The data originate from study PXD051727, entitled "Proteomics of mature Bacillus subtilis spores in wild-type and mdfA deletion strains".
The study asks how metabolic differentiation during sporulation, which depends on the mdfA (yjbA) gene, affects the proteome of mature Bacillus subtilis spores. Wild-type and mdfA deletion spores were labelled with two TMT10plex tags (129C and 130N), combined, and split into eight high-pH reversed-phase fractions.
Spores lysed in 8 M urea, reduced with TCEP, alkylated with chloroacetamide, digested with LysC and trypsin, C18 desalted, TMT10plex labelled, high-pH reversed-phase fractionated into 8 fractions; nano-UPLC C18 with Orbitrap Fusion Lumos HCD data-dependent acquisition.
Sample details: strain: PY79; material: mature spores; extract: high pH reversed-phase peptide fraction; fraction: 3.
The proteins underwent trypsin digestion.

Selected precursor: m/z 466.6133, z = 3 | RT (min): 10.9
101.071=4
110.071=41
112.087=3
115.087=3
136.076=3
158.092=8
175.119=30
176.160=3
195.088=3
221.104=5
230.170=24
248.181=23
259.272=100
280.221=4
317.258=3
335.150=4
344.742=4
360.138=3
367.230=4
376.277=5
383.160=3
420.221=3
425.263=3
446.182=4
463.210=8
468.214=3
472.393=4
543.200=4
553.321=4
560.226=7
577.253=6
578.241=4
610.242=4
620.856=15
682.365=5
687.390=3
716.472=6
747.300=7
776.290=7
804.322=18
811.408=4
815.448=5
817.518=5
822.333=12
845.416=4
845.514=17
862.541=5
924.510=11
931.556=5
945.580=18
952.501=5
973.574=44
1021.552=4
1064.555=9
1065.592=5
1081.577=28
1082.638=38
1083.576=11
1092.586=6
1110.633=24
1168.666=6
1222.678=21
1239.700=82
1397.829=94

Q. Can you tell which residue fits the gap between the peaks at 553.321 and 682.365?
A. Peak-to-peak difference 129.044; matches glutamate (E), residue mass 129.043.

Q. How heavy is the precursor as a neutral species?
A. Taking the proton mass 1.00728 off the m/z and then multiplying by 3 gives 1396.818 Da.

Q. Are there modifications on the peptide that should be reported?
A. Yep: a TMT 6/10/11-plex tag on the N-terminus and a TMT 6/10/11-plex tag on K1.

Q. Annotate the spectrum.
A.
m/z 101.071: immonium Q
m/z 110.071: immonium H
m/z 112.087: immonium R-NH3
m/z 158.092: y1-NH3
m/z 175.119: y1
m/z 230.170: tag ion
m/z 425.263: y3
m/z 553.321: y4
m/z 682.365: y5
m/z 716.472: b2
m/z 811.408: y6
m/z 817.518: a3
m/z 845.514: b3
m/z 945.580: a4
m/z 973.574: b4
m/z 1082.638: a5
m/z 1110.633: b5
m/z 1397.829: p

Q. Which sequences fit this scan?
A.
* (+229.16)-K(+229.16)EEQHLR (prob. 99%)

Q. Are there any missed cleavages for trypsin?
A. 1 in total, after K1.

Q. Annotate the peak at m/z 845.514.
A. At m/z 845.514: b3, corresponding to the first 3 residues (KEE), charge 1+.

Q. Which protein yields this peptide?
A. Sporulation integral membrane protein YlbJ (ylbJ, O34765), residues 172 to 178.